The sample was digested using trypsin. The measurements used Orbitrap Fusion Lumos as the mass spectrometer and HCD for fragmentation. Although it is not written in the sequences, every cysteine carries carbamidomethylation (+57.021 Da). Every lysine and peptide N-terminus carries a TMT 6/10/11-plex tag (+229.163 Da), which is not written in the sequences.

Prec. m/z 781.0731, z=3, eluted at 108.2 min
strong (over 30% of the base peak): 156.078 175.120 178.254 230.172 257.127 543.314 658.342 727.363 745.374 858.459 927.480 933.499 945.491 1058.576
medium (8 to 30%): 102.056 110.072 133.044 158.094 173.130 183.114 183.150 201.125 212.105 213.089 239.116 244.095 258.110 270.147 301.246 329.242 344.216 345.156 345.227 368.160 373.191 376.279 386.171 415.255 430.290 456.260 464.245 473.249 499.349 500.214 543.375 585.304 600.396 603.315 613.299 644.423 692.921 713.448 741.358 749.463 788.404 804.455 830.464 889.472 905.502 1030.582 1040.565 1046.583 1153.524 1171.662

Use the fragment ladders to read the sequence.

The precursor is at m/z 781.0731, its charge is 3+, and its neutral mass is 2340.197 Da.

y ions read from the C-terminal end; the starting point is water plus a proton (19.018):
y1 156.078: +137.060 = H
y2 257.127: +101.049 = T
y3 386.171: +129.044 = E
y4 500.214: +114.043 = N
y5 613.299: +113.085 = L/I
y(n) 741.358: +128.059 = a mass that would fit Q, or A + G
MH+ - last y ion: 1599.85 = residues left unassigned

Reading from the N-terminal end, the b series starts at a proton (1.007):
b1 344.216: +343.209 = N with the terminal +229.16
b2 415.255: +71.039 = A
b3 543.314: +128.059 = Q
b4 658.342: +115.028 = D
b5 745.374: +87.032 = S
b6 858.459: +113.085 = L/I
b7 945.491: +87.032 = S
b8 1058.576: +113.085 = L/I
b9 1171.662: +113.086 = L/I

The complement of y 741.358 lies 429.19 from b 1171.662: residues left unassigned

These steps get as far as NAQDSLSLL(429.19 Da)(128.059 Da)LNETH, leaving the gaps open. Each L may be isoleucine.

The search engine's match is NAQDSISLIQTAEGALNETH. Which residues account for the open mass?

QTAE weighs 429.186, for the gap of 429.19.
GA weighs 128.059, for the gap of 128.059.
Its calculated mass is 2340.176 Da, and the precursor gives 2340.197.

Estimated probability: 0.99
Annotated peaks: immonium E (102.056); immonium H (110.072); y_1 (156.078); int(SI-CO) (173.130); int(SI-H2O) (183.114); int(SI) (201.125); tag ion (230.172); y_2-H2O (239.116); int(QD) (244.095); y_2 (257.127); int(AEG) (258.110); b_1 (344.216); y_3-H2O (368.160); y_3 (386.171); b_2 (415.255); y_4 (500.214); b_3 (543.314); y_5 (613.299); b_4 (658.342); b_5-H2O (727.363); y_7 (741.358); b_5 (745.374); a_6 (830.464); b_6 (858.459); b_7-H2O (927.480); b_7 (945.491); a_8 (1030.582); b_8-H2O (1040.565); b_8 (1058.576); y_11-NH3 (1153.524); b_9 (1171.662)